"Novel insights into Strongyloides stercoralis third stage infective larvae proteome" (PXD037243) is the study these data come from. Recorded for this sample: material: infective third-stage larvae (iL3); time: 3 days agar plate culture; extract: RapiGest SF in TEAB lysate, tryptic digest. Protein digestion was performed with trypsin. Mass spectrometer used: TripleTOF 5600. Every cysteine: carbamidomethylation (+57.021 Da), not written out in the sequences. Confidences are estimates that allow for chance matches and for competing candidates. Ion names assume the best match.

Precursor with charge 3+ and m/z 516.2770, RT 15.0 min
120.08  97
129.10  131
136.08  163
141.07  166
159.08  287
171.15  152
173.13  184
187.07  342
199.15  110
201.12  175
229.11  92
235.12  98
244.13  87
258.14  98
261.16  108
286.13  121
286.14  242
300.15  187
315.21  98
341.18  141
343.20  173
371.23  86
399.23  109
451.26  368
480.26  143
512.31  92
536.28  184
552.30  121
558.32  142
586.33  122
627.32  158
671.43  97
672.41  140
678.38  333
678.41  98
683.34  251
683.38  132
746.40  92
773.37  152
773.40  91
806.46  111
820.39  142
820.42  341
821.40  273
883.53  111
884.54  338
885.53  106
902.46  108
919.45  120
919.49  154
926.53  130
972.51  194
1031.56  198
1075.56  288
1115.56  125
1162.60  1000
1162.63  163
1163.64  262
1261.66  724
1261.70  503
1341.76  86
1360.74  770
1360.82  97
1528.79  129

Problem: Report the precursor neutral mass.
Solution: 1545.809 Da = 3 × (m/z − 1.00728).

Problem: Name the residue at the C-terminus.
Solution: Lysine, i.e. K.

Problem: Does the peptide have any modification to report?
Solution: None.

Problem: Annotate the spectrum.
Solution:
y2 +NK	261.16
y4 +FQ	536.28
y5 +F	683.34
y6 +H	820.42
y7 +V	919.49
y9 +GV	1075.56
y10 +S	1162.60
y11 +V	1261.66
y12 +V	1360.74
b2 +GE	187.07
b3 +V	286.14
y2-NH3	244.13
y7-NH3	902.46
a2	159.08
a3	258.14
VV-CO internal	171.15
VV internal	199.15
VVSG internal	343.20
immonium F	120.08

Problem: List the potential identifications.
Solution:
* GEVVSGVVHFFQNK (prob. 0.99)

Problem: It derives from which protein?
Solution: Superoxide dismutase [Cu-Zn] (A0A0K0EHJ3), residues 11 to 24.

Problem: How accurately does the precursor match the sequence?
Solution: The calculated m/z is 516.2719, so the error is +9.8 ppm.

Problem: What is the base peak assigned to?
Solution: The ion y10 accounts for m/z 1162.60: the last 10 residues (SGVVHFFQNK), charge 1+.

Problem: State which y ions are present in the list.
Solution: y2, y4, y5, y6, y7, y9, y10, y11 and y12.